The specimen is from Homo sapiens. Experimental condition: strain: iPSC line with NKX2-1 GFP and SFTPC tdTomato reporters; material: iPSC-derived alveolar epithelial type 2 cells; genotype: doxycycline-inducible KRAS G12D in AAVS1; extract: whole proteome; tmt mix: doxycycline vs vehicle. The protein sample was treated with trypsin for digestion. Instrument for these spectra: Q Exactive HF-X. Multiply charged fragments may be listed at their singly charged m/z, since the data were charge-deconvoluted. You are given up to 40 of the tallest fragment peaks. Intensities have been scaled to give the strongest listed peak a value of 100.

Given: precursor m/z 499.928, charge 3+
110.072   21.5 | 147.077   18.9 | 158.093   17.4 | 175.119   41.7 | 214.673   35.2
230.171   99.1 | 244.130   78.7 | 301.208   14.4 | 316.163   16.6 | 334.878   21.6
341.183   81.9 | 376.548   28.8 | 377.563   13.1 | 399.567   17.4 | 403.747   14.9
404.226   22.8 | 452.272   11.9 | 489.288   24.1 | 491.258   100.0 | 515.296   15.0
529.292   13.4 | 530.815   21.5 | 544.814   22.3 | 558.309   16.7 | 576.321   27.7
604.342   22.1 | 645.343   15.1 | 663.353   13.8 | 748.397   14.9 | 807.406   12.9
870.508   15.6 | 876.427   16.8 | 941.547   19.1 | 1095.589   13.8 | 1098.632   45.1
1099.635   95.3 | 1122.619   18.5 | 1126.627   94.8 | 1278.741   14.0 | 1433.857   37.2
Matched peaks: 175.12: y(1); 404.23: y(4); 491.26: y(5); 604.34: y(6); 748.40: y(8); 301.21: b(1); 489.29: b(3); 576.32: b(4); 663.35: b(5); 807.41: b(7); 158.09: y(1)-NH3; 316.16: y(3)-NH3; 558.31: b(4)-H2O; 645.34: b(5)-H2O; 876.43: b(8)-H2O; 230.17: tag ion
Ranking:
#1 (tmt)-ATSSSSGSLSATGR | secure, 99%
Theoretical neutral mass: 1496.7634 Da
Explained intensity: 38%
Bond coverage: 10 of 13
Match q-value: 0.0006
Taxon: Homo sapiens
Precursor neutral mass: 1496.762 Da
Order not shown by the fragments: T2-S3, A11-G13